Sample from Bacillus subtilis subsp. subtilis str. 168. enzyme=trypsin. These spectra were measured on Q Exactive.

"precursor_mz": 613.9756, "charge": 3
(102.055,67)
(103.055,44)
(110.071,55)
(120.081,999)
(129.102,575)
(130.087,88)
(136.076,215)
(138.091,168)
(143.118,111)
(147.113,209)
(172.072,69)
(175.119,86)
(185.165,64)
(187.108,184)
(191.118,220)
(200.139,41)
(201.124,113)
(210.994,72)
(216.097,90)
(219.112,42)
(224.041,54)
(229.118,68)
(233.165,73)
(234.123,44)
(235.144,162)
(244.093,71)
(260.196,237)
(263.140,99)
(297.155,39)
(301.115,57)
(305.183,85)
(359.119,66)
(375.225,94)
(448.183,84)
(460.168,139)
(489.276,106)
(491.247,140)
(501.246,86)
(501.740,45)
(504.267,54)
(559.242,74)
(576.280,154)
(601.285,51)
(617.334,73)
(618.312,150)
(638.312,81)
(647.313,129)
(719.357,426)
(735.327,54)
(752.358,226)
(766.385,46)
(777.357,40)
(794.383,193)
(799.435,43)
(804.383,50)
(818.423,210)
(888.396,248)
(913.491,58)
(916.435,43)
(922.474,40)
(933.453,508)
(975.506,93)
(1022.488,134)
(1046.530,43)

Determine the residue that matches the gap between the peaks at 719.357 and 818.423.
A residue mass of 99.068, that of valine (V), matches the observed gap of 99.066.

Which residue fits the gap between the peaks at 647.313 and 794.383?
The separation is 147.070, consistent with phenylalanine (F) at residue mass 147.068.

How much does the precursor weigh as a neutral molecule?
First m/z − 1.00728, then × 3: 1838.905 Da.

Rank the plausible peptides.
AFKNGEFIDVTNEDLK
Estimated confidence: very high, 99%

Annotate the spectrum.
102.06 [imm. E], 120.08 [imm. F], 129.10 [y1-H2O], 130.09 [y1-NH3], 147.11 [y1], 172.07 [int NG], 191.12 [a2], 201.12 [int VT], 216.10 [int TN], 219.11 [b2], 229.12 [int ID], 244.09 [int NE], 260.20 [y2], 301.12 [int NGE], 359.12 [int NED], 375.23 [y3], 448.18 [int NGEF], 460.17 [int TNED], 501.25 [b5-NH3], 504.27 [y4], 601.29 [y5-NH3], 618.31 [y5], 647.31 [b6], 719.36 [y6], 766.39 [a7], 777.36 [b7-NH3], 794.38 [b7], 818.42 [y7], 916.44 [y8-NH3], 933.45 [y8], 1022.49 [b9], 1046.53 [y9]